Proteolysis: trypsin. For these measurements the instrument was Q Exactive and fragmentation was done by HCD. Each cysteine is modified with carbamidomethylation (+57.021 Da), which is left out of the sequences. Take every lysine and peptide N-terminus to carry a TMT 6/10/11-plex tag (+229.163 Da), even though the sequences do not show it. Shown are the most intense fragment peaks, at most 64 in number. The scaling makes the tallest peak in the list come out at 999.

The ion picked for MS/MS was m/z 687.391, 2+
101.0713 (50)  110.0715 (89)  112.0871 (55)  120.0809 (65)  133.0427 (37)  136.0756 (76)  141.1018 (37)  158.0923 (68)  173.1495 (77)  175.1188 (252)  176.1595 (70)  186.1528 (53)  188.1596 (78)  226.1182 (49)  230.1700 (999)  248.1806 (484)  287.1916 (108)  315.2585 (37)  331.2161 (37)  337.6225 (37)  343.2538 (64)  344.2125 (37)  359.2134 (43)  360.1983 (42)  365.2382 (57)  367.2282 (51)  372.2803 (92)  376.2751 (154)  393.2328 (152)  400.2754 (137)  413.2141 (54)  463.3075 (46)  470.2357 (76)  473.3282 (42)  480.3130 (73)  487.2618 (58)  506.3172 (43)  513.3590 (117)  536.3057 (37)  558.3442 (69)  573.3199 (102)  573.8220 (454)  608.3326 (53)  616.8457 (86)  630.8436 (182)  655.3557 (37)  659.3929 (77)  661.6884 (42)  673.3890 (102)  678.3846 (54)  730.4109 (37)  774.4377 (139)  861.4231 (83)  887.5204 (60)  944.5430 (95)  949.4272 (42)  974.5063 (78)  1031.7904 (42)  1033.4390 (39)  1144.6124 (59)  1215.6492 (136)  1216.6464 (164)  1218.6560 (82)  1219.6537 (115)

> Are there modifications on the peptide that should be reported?
Modifications to report: none.

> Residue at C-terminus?
Arginine, symbol R.

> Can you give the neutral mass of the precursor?
1372.767 Da [(m/z − 1.00728) × 2].

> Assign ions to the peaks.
[(230.1700, "intact tag"), (175.1188, "y1"), (774.4377, "b5"), (400.2754, "b2"), (513.3590, "b3"), (287.1916, "b1"), (673.3890, "b4"), (944.5430, "b7"), (372.2803, "a2"), (861.4231, "y8"), (974.5063, "y9"), (470.2357, "y5-NH3"), (158.0923, "y1-NH3"), (887.5204, "b6"), (487.2618, "y5"), (112.0871, "Imm-R-NH3"), (678.3846, "precursor-H2O++"), (413.2141, "y4-NH3"), (226.1182, "internal GPA"), (133.0427, "Imm-C(cam)")]

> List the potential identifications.
GIICTIGPASR
Conf.: secure